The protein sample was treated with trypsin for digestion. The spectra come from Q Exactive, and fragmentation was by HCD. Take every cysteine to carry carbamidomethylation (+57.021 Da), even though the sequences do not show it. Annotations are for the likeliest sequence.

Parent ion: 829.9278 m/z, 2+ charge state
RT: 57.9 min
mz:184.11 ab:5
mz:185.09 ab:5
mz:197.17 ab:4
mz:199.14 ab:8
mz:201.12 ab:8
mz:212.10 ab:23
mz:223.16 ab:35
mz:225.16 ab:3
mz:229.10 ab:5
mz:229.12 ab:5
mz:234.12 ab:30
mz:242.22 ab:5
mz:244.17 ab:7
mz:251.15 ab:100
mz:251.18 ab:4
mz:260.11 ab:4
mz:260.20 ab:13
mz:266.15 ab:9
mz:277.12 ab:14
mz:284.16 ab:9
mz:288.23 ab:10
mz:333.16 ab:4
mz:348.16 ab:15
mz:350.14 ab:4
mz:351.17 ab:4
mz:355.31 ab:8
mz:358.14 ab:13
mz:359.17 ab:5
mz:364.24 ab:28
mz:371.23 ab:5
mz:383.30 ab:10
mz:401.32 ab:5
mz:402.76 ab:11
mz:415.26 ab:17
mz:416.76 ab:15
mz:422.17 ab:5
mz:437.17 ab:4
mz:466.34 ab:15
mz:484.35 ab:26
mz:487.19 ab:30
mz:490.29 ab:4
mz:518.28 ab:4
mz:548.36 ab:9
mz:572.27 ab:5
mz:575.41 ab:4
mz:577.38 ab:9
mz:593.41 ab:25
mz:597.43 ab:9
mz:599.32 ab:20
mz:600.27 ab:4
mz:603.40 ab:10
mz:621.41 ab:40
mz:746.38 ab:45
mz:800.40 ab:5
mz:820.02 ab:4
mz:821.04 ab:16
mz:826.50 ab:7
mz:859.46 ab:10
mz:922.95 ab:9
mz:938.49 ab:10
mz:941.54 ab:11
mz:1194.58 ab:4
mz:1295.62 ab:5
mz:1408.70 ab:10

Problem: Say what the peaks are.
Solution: 260.20 [y2 +LK], 518.28 [y4 +EE], 746.38 [y6 +PM], 859.46 [y7 +L], 1194.58 [y10 +GYD], 1295.62 [y11 +T], 1408.70 [y12 +L], 251.15 [b2 +LH], 364.24 [b3 +L], 800.40 [b7], 371.23 [y3-H2O], 223.16 [a2], 358.14 [int PME], 437.17 [int TGYD], 487.19 [int PMEE], 600.27 [int PMEEL]

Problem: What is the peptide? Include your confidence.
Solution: LHLTGYDLPMEELK [0.99]